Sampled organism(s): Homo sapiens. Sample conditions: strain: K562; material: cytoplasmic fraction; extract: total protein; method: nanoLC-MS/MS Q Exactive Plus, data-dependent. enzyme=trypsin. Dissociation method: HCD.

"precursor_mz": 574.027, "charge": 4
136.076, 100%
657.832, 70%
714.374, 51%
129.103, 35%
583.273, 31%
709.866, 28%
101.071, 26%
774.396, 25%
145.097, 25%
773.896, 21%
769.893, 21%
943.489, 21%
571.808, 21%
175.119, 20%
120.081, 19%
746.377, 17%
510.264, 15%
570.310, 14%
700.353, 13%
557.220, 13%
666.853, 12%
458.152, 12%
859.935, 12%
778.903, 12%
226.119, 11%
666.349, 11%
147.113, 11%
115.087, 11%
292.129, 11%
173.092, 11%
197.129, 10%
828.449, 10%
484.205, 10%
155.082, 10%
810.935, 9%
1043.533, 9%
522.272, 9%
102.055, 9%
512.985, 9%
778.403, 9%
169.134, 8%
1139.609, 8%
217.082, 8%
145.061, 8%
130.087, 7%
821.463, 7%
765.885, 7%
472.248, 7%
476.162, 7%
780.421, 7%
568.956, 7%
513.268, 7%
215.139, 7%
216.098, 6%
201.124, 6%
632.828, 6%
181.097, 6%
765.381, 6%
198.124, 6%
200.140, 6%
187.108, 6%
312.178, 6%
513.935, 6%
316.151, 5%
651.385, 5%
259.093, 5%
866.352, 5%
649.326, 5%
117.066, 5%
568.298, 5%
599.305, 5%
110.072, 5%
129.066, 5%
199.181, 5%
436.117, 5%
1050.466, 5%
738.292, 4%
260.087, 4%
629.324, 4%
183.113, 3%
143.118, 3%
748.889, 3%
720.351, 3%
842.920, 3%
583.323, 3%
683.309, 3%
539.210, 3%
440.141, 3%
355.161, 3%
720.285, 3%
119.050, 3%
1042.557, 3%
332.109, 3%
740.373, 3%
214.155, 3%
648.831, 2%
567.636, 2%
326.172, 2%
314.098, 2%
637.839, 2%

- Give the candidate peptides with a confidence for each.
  {"SGDSEVYQLGDVSQKTTWHR": "very high, 99%"}

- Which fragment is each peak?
  Q immonium at 101.071, E immonium at 102.055, H immonium at 110.072, a_2 at 117.066, Y immonium at 136.076, b_2 at 145.061, y_1 at 175.119, internal VS at 187.108, internal SQ at 216.098, internal SE at 217.082, b_3 at 260.087, internal YQ at 292.129, y_2 at 312.178, internal DSE-H2O at 314.098, internal SEV at 316.151, internal DSE at 332.109, b_5-H2O at 458.152, b_5 at 476.162, y_8-H2O++ at 513.268, y_8++ at 522.272, b_6-H2O at 557.220, y_9++ at 571.808, y_4 at 599.305, y_10++ at 629.324, y_11-H2O++ at 648.831, y_11++ at 657.832, y_5 at 700.353, y_12++ at 714.374, b_7-H2O at 720.285, b_7 at 738.292, y_13-NH3++ at 769.893, y_13++ at 778.403, y_13++ M+1 at 778.903, y_6 at 828.449, y_14++ at 859.935, b_8 at 866.352, y_8 at 1043.533

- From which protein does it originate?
  Single-stranded DNA-binding protein, mitochondrial (SSBP1, Q04837), residues 67 to 86.

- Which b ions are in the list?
  b2, b3, b5, b7 and b8.

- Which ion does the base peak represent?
  The peak at m/z 136.076 is Y immonium: the immonium ion of tyrosine.